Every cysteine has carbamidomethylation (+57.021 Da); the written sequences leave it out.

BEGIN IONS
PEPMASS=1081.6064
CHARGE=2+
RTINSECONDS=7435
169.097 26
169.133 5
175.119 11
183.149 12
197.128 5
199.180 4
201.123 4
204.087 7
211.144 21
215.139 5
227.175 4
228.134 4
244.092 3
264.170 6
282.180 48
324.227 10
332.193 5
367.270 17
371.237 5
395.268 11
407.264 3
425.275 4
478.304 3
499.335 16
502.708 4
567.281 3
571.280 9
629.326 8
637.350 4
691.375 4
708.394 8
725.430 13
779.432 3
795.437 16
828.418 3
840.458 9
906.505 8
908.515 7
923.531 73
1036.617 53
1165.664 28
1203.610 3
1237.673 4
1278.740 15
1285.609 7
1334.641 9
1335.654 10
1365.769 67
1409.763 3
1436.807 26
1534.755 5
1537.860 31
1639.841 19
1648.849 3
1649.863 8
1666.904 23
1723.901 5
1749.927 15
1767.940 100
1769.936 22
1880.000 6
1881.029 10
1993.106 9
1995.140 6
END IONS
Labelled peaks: 499.335 y4, 725.430 y6, 923.531 y8, 1036.617 y9, 1165.664 y10, 1278.740 y11, 1365.769 y12, 1436.807 y13, 1537.860 y14, 1666.904 y15, 1767.940 y16, 1881.029 y17, 169.097 b2, 282.180 b3, 395.268 b4, 906.505 y8-NH3, 1649.863 y15-NH3, 1749.927 y16-H2O, 264.170 b3-H2O, 478.304 b5-H2O, 708.394 b7-H2O, 779.432 b8-H2O, 367.270 a4, 169.133 int PV-CO, 183.149 int PL-CO, 197.128 int PV, 199.180 int LI-CO, 201.123 int SL, 211.144 int PL, 215.139 int IT, 227.175 int LI, 324.227 int PLI, 425.275 int PLIT
Best match: APLITETASLELPTPEPVRK
Chance of being right: 99%
Next best: nothing close
Formula: C97H164N24O31 | Calculated mass: 2161.1994 Da | Mass error: -0.5 ppm | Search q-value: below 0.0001 | Taxon: Schistosoma mansoni | Neutral mass: 2161.198 Da

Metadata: This sample is of Schistosoma mansoni origin. The sample: material: male posterior third (back end); time: adult, 45 days after mouse infection; sex: male. Digestion was done with trypsin.